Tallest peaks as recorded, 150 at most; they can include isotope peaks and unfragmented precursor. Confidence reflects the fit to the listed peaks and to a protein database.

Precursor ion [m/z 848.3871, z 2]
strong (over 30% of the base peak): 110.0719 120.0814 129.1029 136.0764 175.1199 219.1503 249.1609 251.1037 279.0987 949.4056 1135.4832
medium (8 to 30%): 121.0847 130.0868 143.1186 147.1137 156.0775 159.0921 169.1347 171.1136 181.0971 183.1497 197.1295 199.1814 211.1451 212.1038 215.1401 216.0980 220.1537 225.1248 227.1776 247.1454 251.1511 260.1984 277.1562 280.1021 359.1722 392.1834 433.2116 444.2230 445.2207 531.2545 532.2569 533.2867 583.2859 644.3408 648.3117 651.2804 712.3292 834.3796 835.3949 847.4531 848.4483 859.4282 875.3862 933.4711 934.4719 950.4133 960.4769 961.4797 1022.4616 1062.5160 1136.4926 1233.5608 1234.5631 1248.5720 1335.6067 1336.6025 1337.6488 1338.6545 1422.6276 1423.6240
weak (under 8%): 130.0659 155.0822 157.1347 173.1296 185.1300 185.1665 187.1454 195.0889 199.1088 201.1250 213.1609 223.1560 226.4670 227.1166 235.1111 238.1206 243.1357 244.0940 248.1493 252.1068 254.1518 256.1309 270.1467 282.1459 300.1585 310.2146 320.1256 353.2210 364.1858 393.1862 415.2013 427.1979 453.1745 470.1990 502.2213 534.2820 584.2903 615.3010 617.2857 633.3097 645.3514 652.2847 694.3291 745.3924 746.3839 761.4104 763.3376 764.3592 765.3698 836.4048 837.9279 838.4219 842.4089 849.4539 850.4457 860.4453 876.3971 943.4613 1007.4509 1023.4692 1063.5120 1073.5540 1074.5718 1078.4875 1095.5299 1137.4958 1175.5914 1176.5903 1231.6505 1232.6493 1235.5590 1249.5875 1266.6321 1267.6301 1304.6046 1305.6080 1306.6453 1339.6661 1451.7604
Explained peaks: y1 = 156.0775 | y2 = 227.1166 | y4 = 470.1990 | y5 = 583.2859 | y6 = 712.3292 | y7 = 875.3862 | y8 = 1022.4616 | y10 = 1233.5608 | y10 2+ = 617.2857 | y11 = 1304.6046 | b2 = 279.0987 | b3 = 392.1834 | y4-NH3 = 453.1745 | a2 = 251.1037 | a3 = 364.1858 | int PNF = 359.1722 | int PNFYE = 651.2804 | imm. H = 110.0719 | imm. F = 120.0814 | imm. Y = 136.0764 | imm. F M+1 = 121.0847 | a2 M+1 = 252.1068 | b2 M+1 = 280.1021 | b3 M+1 = 393.1862 | y5 M+1 = 584.2903 | int PNFYE M+1 = 652.2847 | y7 M+1 = 876.3971 | y8 M+1 = 1023.4692 | y10 M+1 = 1234.5631 | y10 M+2 = 1235.5590 | y11 M+1 = 1305.6080
Match: DYIAPNFYEIQDAH
Conf.: very strong, 99%
Other possibilities: none close
Chemical formula: C78H106N18O25
Share of listed intensity explained: 32%
Observed mass: 1694.760 Da
Order not shown by the fragments: D1-Y2, P5-N6, Q11-D12

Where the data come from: The protease used was trypsin. Acquired with HCD fragmentation.